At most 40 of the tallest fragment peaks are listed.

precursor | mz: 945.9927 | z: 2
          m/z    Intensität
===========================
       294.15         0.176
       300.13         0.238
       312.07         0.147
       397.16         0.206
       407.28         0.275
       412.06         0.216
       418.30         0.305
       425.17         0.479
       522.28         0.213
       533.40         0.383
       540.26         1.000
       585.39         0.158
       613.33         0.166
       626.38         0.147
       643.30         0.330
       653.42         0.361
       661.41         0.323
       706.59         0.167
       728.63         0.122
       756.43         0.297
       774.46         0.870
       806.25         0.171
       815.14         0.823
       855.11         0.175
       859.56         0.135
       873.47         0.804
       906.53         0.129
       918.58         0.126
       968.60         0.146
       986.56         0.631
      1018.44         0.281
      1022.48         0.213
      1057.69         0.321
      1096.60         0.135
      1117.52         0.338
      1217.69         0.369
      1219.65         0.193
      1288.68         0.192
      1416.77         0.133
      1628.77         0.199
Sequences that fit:
  VYPDQAC(+57.02)AIVLQDLGTK (0.99)
PTMs: carbamidomethylation on C7
Elemental formula: C83H135N21O27S
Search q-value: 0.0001
Residues the ladder does not order: V1-Y2, P3-D4, L14-K17
Labelled peaks: 418.30 [y(4)] | 533.40 [y(5) +D] | 661.41 [y(6) +Q] | 774.46 [y(7) +L] | 873.47 [y(8) +V] | 986.56 [y(9) +I] | 1057.69 [y(10) +A] | 1217.69 [y(11) +C(+57.02)] | 1288.68 [y(12) +A] | 1416.77 [y(13) +Q] | 1628.77 [y(15) +PD] | 815.14 [y(15)++] | 1018.44 [b(9)] | 1117.52 [b(10) +V] | 643.30 [y(6)-H2O] | 756.43 [y(7)-H2O] | 968.60 [y(9)-H2O] | 585.39 [b(5)-H2O]

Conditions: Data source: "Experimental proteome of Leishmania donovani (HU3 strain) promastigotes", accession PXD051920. Organism: Leishmania donovani. Conditions of this sample: strain: HU3; material: promastigote cells; time: mid-logarithmic growth phase; medium: RPMI with 10% fetal bovine serum and hemin. Enzyme used for proteolysis: trypsin. The data come from LTQ Orbitrap Velos. Fragment masses are of low resolution, good to about 0.5 m/z.